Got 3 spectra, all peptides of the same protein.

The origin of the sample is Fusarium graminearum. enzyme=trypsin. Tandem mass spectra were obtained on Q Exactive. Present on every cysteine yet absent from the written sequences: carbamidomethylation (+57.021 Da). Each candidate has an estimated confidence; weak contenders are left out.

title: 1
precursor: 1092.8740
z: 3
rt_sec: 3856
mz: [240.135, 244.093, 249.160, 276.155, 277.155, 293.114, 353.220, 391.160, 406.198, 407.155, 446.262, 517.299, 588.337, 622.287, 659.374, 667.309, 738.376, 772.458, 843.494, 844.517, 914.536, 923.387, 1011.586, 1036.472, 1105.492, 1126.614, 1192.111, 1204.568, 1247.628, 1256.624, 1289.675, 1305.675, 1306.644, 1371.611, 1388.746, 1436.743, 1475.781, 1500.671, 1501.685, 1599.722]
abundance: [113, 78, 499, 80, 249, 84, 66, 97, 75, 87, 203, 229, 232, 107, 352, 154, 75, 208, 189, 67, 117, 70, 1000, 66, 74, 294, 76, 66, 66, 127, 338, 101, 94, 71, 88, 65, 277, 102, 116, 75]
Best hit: LYENFVEALDAHDNGISVYDPAAIAAAGIEK
Assignment confidence: confident
Not ruled out: nothing close
Annotation:
240.135,PAA internal
244.093,EN internal
249.160,a2
276.155,y2
277.155,b2
293.114,YE internal
353.220,PAAI internal
391.160,ENF internal
406.198,b3
407.155,YEN internal
446.262,y4
517.299,y5
588.337,y6
659.374,y7
667.309,b5
772.458,y8
843.494,y9
914.536,y10
1011.586,y11
1126.614,y12
1289.675,y13
1388.746,y14
1475.781,y15
1500.671,b13-NH3
1501.685,b13-NH3+i

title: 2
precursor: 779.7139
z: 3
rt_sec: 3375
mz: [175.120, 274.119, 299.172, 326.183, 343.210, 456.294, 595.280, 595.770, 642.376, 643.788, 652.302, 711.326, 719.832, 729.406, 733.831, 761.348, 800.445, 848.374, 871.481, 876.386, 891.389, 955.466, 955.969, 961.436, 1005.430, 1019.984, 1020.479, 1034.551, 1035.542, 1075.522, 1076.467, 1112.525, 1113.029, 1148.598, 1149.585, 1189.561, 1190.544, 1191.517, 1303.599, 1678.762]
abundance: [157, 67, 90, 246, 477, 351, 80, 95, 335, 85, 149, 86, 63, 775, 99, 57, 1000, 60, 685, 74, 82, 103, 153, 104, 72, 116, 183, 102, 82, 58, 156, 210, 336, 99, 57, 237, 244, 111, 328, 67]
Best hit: IGQEFDRDLDNYAASWLPAR
Assignment confidence: confident
Not ruled out: nothing close
Annotation:
175.120,y1
274.119,SW internal
299.172,b3
326.183,y3-NH3
343.210,y3
456.294,y4
595.280,b10^2
642.376,y5
643.788,b11-NH3^2
652.302,b11^2
729.406,y6
733.831,b12^2
800.445,y7
871.481,y8
955.466,y16^2
955.969,y16^2+i
961.436,b8
1019.984,y17^2
1020.479,y17^2+i
1034.551,y9
1112.525,y19^2
1113.029,y19^2+i
1148.598,y10
1189.561,b10
1303.599,b11

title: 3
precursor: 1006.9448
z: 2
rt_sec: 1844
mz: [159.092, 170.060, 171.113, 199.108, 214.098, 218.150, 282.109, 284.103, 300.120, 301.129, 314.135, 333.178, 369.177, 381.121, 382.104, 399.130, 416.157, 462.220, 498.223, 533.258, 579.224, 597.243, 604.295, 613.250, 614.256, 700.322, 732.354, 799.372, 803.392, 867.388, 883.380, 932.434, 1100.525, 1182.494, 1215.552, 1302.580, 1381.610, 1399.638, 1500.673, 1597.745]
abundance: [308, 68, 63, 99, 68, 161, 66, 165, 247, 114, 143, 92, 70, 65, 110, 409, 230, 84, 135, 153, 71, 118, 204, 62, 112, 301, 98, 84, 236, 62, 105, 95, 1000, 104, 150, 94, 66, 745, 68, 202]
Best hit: WNDPTPSDPAEAQAAEDAK
Assignment confidence: confident
Not ruled out: nothing close
Annotation:
159.092,Imm-W
171.113,PT-CO internal
199.108,PT internal
218.150,y2
282.109,PSD-H2O internal
284.103,b2-NH3
300.120,PSD internal
301.129,b2
314.135,DPT internal
333.178,y3
369.177,PAEA internal
399.130,b3-NH3
416.157,b3
462.220,y4
498.223,PTPSD internal
533.258,y5
604.295,y6
614.256,b5
700.322,y14^2
732.354,y7
799.372,y16^2
803.392,y8
932.434,y9
1100.525,y11
1215.552,y12
1302.580,y13
1399.638,y14
1500.673,y15
1597.745,y16

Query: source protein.
Uncharacterized protein (FUG_LOCUS179025, A0A2H3GVB2, Gibberella zeae).

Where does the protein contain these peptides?
LYENFVEALDAHDNGISVYDPAAIAAAGIEK (129-159), WNDPTPSDPAEAQAAEDAK (179-197), IGQEFDRDLDNYAASWLPAR (205-224).

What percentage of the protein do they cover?
The coverage comes to 70 of 349 residues, or 20%.